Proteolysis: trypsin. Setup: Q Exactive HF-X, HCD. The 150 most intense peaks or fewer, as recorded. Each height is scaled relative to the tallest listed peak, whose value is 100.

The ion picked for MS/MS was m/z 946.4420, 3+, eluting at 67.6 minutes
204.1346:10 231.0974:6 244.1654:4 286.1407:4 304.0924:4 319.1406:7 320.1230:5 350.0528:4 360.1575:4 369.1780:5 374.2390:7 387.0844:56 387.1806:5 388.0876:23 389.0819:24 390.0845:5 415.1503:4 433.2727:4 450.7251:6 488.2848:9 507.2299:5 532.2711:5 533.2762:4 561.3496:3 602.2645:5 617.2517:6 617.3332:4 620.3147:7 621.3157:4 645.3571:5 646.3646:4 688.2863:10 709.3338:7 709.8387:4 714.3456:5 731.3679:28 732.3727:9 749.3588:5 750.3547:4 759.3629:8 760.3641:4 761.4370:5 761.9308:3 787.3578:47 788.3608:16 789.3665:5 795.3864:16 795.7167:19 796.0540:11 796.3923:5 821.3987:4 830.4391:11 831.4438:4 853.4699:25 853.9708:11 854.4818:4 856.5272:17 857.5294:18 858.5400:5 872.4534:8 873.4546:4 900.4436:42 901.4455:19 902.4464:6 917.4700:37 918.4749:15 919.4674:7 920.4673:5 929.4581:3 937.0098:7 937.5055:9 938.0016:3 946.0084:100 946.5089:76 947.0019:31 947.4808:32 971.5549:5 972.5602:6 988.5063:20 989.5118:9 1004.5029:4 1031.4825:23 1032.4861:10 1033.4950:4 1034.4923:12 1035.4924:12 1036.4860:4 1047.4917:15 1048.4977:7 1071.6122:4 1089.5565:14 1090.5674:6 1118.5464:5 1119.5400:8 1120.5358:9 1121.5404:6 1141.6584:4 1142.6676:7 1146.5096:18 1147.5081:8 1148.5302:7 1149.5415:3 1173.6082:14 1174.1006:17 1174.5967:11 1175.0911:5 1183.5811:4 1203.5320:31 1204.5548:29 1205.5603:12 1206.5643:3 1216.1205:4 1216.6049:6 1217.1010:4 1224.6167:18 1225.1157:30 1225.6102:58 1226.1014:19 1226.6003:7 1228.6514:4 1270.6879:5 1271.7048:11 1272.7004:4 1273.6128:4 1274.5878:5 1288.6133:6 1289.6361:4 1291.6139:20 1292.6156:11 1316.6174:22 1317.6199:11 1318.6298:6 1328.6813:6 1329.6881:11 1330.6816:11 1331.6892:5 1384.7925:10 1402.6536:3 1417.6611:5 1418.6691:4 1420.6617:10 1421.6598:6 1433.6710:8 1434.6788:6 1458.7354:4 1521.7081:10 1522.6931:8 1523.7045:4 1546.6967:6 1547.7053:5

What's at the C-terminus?
Lysine, symbol K.

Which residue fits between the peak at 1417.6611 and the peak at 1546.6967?
For a gap of 129.0356, the match is glutamate (E), with residue mass 129.0426.

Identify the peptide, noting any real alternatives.
RTDEDAVLMDGLTESDTASVNENGLGK
Est. probability: 0.99

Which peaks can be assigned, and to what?
y2+ 204.13, int TE 231.10, int DAV 286.14, int LMD 360.16, y4+ 374.24, b8++ 450.73, y5+ 488.28, b11++ 602.26, b5+ 617.25, y6+ 617.33, b6+ 688.29, b13++ 709.33, b13++ isotope 709.84, y7-NH3+ 714.35, y7+ 731.37, y7+ isotope 732.37, a7+ 759.36, a7+ isotope 760.36, b7+ 787.36, b7+ isotope 788.36, b7+ 2nd isotope 789.37, y8+ 830.44, y8+ isotope 831.44, a8+ 872.45, a8+ isotope 873.45, b8+ 900.44, b8+ isotope 901.45, b8+ 2nd isotope 902.45, y9+ 917.47, y9+ isotope 918.47, y10+ 988.51, y10+ isotope 989.51, b9+ 1031.48, b9+ isotope 1032.49, b9+ 2nd isotope 1033.50, y11+ 1089.56, y11+ isotope 1090.57, b10+ 1146.51, b10+ isotope 1147.51, b11+ 1203.53, y13-H2O+ 1273.61, y13-NH3+ 1274.59, a12+ 1288.61, y13+ 1291.61, y13+ isotope 1292.62, b12+ 1316.62, b12+ isotope 1317.62, b12+ 2nd isotope 1318.63, y14-H2O+ 1402.65, b13+ 1417.66, b13+ isotope 1418.67, y14+ 1420.66, y14+ isotope 1421.66, y15+ 1521.71, b14+ 1546.70, b14+ isotope 1547.71

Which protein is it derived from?
Isoform A of RNA-binding protein FXR1 (Fxr1, Q61584-2), residues 510 to 536.

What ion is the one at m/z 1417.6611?
m/z 1417.6611 is assigned as b13+, that is, the first 13 residues (RTDEDAVLMDGLT), charge 1+.